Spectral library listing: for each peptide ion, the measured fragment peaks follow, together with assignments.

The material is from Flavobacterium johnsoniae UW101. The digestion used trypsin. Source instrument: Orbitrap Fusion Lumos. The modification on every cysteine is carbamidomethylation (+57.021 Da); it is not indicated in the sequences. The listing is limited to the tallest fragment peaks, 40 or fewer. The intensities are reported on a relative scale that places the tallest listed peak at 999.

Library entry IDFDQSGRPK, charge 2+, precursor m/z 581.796
(120.080 | 521) "F immonium"
(136.075 | 94)
(183.113 | 128)
(187.071 | 116)
(201.123 | 324) "a2"
(229.118 | 624) "b2"
(235.108 | 256) "internal DF-CO"
(244.165 | 197) "y2"
(249.160 | 98)
(258.108 | 255)
(263.102 | 246) "internal DF"
(328.180 | 160) "y6-NH3++"
(336.693 | 88) "y6++"
(344.680 | 175)
(378.130 | 111) "internal DFD"
(388.196 | 135)
(394.206 | 138) "y7++"
(404.225 | 200)
(453.716 | 91)
(457.288 | 315) "y4"
(467.740 | 544) "y8++"
(489.234 | 166)
(525.254 | 355) "y9++"
(544.320 | 843) "y5"
(551.293 | 373)
(655.352 | 342) "y6-NH3"
(672.378 | 822) "y6"
(688.351 | 245)
(691.314 | 101)
(770.379 | 101) "y7-NH3"
(775.383 | 601)
(787.404 | 999) "y7"
(885.403 | 238)
(906.423 | 185)
(917.450 | 86) "y8-NH3"
(919.425 | 180) "b8"
(934.471 | 889) "y8"
(977.460 | 91)
(1032.477 | 113) "y9-NH3"
(1049.497 | 913) "y9"
Conf.: high

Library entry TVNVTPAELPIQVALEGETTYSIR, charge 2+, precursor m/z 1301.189
(169.096 | 93) "internal PA"
(173.128 | 140) "a2"
(175.118 | 96) "y1"
(178.219 | 51)
(186.123 | 131) "internal VN-CO"
(201.122 | 166) "b2"
(211.144 | 49) "internal LP"
(214.118 | 161) "internal VN"
(270.144 | 43) "internal TPA"
(284.160 | 54)
(297.155 | 126) "b3-H2O"
(298.139 | 408) "b3-NH3"
(315.166 | 607) "b3"
(339.202 | 84) "internal PIQ"
(383.229 | 88)
(386.238 | 98) "a4"
(398.202 | 102)
(399.186 | 108) "internal TPAE"
(411.223 | 165) "internal PAEL"
(414.233 | 192) "b4"
(416.214 | 43)
(438.270 | 49) "internal PIQV"
(480.242 | 44)
(494.260 | 76)
(497.273 | 82) "b5-H2O"
(512.270 | 65)
(515.282 | 137) "b5"
(538.300 | 47) "y4"
(740.392 | 103) "y6"
(926.457 | 292) "y8"
(1055.498 | 165) "y9"
(1168.579 | 202) "y10"
(1239.618 | 373) "y11"
(1338.688 | 203) "y12"
(1466.747 | 154) "y13"
(1659.873 | 43)
(1676.631 | 66)
(1676.881 | 999) "y15"
(1789.960 | 136) "y16"
(1919.012 | 71) "y17"
Conf.: high

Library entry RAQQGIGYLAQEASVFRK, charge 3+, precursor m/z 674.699
(166.086 | 187)
(175.118 | 109)
(200.102 | 112) "internal AQ"
(258.108 | 79) "internal QE"
(271.146 | 83) "b5++"
(356.199 | 156) "b3"
(423.731 | 94)
(437.730 | 155) "b8++"
(450.281 | 91) "y3"
(474.252 | 138) "y8-NH3++"
(494.271 | 87) "b9++"
(518.281 | 88) "y9++"
(529.791 | 123) "b10++"
(541.282 | 111) "b5"
(601.332 | 177)
(636.382 | 383) "y5"
(654.368 | 177) "b6"
(694.363 | 86) "b7-NH3"
(707.418 | 484) "y6"
(711.388 | 805) "b7"
(744.422 | 83)
(745.425 | 91)
(748.399 | 244)
(836.460 | 656) "y7"
(846.457 | 207) "a8"
(847.465 | 254)
(874.451 | 999) "b8"
(907.464 | 88)
(947.491 | 130) "y8-NH3"
(959.538 | 205) "a9"
(964.520 | 628) "y8"
(975.525 | 213)
(987.536 | 581) "b9"
(1000.519 | 99)
(1018.534 | 85) "y9-NH3"
(1030.576 | 151) "a10"
(1035.556 | 610) "y9"
(1058.573 | 390) "b10"
(1103.584 | 398)
(1148.640 | 168) "y10"
Conf.: high

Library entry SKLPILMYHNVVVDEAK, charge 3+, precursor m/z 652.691
(183.149 | 387) "internal LP-CO"
(198.123 | 137) "b2-H2O"
(211.144 | 367) "internal LP"
(216.134 | 999) "b2"
(218.150 | 357) "y2"
(256.271 | 99)
(270.181 | 317) "b5++"
(294.181 | 189)
(311.207 | 645) "b3-H2O"
(324.228 | 493) "internal LPI"
(329.181 | 151) "y3-H2O"
(329.218 | 786) "b3"
(347.193 | 134) "y3"
(426.235 | 99)
(455.269 | 134) "internal PILM"
(462.219 | 151) "y4"
(561.287 | 178) "y5"
(587.297 | 107) "y10++"
(660.357 | 219) "y6"
(709.362 | 217) "y12++"
(709.862 | 256) "y12++ M+1"
(755.389 | 142) "internal PILMYH"
(759.425 | 131) "y7"
(765.935 | 229)
(781.341 | 95)
(814.428 | 756) "y14++"
(870.968 | 265) "y15++"
(873.467 | 311) "y8"
(879.055 | 113)
(968.507 | 131)
(1010.525 | 468) "y9"
(1067.572 | 256)
(1099.492 | 165)
(1166.635 | 155)
(1173.586 | 475) "y10"
(1281.664 | 169)
(1304.627 | 267) "y11"
(1411.702 | 108)
(1417.718 | 171) "y12"
(1649.256 | 113)
Conf.: high